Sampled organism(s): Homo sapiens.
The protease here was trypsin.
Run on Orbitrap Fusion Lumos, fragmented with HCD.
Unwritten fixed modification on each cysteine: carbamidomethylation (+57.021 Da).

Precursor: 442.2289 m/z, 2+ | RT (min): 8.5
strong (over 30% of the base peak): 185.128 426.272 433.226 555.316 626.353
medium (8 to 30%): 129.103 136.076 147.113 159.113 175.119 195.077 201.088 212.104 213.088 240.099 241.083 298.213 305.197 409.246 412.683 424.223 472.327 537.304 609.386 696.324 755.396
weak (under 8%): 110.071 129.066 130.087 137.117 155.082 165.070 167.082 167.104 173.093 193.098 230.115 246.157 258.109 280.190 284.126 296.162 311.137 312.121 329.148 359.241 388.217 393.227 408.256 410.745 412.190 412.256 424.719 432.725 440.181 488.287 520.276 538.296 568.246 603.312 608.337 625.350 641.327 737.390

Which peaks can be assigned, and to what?
173.093 -> int EA-CO; 185.128 -> y1; 201.088 -> int EA; 230.115 -> a2; 240.099 -> b2-H2O; 241.083 -> b2-NH3; 258.109 -> b2; 298.213 -> y2; 311.137 -> b3-H2O; 312.121 -> b3-NH3; 329.148 -> b3; 409.246 -> y3-NH3; 426.272 -> y3; 433.226 -> prec-H2O²⁺; 440.181 -> b4-H2O; 537.304 -> y4-H2O; 555.316 -> y4; 608.337 -> y5-H2O; 626.353 -> y5; 737.390 -> y6-H2O; 755.396 -> y6

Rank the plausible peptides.
#1 QEAEQLR[Label:13C(6)15N(4)] 99%

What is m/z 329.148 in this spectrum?
The peak at m/z 329.148 belongs to b3, i.e. the first 3 residues (QEA), charge 1+.

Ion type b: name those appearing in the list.
b2 and b3.

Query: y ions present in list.
y1, y2, y3, y4, y5 and y6.